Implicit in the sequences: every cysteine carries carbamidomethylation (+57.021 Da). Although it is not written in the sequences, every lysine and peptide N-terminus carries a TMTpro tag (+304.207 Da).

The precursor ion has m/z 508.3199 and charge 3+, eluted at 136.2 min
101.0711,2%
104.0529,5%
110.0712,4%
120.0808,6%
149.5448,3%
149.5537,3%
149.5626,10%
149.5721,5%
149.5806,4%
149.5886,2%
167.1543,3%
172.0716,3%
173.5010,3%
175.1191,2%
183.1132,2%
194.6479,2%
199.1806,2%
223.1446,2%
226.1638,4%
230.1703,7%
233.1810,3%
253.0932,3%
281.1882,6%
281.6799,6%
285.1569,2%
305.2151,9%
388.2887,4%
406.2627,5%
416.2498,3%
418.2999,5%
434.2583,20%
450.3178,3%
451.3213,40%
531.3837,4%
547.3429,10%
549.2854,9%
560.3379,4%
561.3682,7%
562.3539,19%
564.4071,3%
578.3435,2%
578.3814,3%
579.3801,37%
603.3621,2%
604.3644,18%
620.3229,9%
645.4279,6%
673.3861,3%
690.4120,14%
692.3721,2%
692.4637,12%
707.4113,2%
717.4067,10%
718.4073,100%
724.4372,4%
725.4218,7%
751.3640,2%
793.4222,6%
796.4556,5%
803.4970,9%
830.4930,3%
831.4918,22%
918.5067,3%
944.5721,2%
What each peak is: 718.4073: b4; 451.3213: y1; 579.3801: y2; 831.4918: b5; 434.2583: b1; 562.3539: y2-NH3; 604.3644: b3; 690.4120: a4; 692.4637: y3; 547.3429: b2; 803.4970: a5; 305.2151: tag ion; 561.3682: y2-H2O; 281.6799: y2-NH3 2+; 406.2627: a1; 226.1638: y1 2+; 172.0716: int. GN; 101.0711: immonium Q; 285.1569: int. LGN; 944.5721: b6
Peptide call: ELGNIIQK [very strong]
Formula: C56[13C]14H121N13[15N]4O19
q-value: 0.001
Precursor neutral mass: 1521.938 Da

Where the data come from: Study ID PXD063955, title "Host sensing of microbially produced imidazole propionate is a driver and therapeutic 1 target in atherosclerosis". Sample species: Mus musculus. The study tests whether the microbial metabolite imidazole propionate (ImP) drives atherosclerosis through the imidazoline-1 receptor in myeloid cells. Mouse bone marrow-derived macrophages and embryonic fibroblasts were treated in vitro with or without ImP (10 µM), with or without the receptor antagonist AGN192403, for 3 h, then analysed by proteomics and phosphoproteomics. Digest: trypsin. Instrument: Orbitrap Fusion (fragmentation by HCD).